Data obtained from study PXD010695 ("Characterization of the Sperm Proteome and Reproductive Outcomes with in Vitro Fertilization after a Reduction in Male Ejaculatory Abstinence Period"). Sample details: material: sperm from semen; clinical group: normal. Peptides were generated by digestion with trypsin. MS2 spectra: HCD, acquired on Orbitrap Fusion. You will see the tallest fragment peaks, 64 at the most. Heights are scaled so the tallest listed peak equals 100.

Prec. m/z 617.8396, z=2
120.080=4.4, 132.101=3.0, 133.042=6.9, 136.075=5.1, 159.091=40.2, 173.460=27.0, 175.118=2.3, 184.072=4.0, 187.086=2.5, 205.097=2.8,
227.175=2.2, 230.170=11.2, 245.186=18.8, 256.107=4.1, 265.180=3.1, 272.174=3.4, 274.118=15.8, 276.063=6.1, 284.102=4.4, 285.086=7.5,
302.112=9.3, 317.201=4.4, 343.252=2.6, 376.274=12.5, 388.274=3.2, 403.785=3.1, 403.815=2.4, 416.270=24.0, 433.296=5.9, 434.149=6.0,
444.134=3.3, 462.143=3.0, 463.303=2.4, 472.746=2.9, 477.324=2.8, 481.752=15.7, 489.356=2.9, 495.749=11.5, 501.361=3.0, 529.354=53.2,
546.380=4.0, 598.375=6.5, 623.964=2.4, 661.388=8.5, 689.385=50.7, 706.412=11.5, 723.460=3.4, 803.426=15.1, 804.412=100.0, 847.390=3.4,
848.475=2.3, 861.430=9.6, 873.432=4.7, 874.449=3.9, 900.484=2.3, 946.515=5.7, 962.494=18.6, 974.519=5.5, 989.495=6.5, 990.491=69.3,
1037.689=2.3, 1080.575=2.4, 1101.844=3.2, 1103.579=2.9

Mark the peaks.
132.101 y1 +I, 245.186 y2 +I, 317.201 b1 +[TMT6plex]-S, 416.270 b2 +V, 529.354 b3 +L, 689.385 b4 +C[Carbamidomethyl], 804.412 b5 +N[Deamidated], 990.491 b6 +W, 1103.579 b7 +I, 227.175 y2-H2O, 388.274 a2, 501.361 a3, 661.388 a4, 962.494 a6, 274.118 int N[Deamidated]W-CO, 276.063 int C[Carbamidomethyl]N[Deamidated], 302.112 int N[Deamidated]W, 462.143 int C[Carbamidomethyl]N[Deamidated]W, 133.042 immonium C(cam), 159.091 immonium W, 230.170 tag ion

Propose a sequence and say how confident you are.
[TMT6plex]-SVLC[Carbamidomethyl]N[Deamidated]WII (confident)